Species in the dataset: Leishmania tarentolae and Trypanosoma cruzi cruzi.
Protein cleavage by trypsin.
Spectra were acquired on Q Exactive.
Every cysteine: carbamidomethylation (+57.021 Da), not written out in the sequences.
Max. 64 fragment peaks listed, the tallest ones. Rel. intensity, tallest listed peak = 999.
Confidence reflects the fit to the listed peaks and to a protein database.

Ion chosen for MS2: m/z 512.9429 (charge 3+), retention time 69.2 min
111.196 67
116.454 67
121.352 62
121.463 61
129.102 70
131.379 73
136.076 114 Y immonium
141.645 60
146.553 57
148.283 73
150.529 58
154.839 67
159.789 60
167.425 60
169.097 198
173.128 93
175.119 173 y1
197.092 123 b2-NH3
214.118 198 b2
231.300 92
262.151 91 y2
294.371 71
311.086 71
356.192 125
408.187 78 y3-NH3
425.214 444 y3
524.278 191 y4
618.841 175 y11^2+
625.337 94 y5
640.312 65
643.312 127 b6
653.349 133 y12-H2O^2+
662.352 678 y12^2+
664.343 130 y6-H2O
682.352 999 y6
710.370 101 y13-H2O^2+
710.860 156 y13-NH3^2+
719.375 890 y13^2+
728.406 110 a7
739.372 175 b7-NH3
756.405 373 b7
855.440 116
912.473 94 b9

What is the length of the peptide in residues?
Its length is 14 residues.

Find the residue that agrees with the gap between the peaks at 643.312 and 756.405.
The separation is 113.093, consistent with leucine or isoleucine (L/I) at residue mass 113.084.

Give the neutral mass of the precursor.
It is 1535.807 Da, since (m/z − 1.00728) × 3 gives that value.

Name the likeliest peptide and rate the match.
VNSGRELVGTVYSR
Probability: 0.99

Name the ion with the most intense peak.
The ion y6 gives the peak at m/z 682.352; it corresponds to the last 6 residues (GTVYSR), charge 1+.

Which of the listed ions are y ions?
y1, y2, y3, y4, y5, y6, y11, y12 and y13.

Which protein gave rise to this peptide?
Putative mitochondrial RNA binding complex 1 subunit (C3747_80g26, A0A2V2WL23, Trypanosoma cruzi), residues 284 to 297; the same sequence is also encoded elsewhere (other genes: 1).

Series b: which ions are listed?
b2, b6, b7 and b9.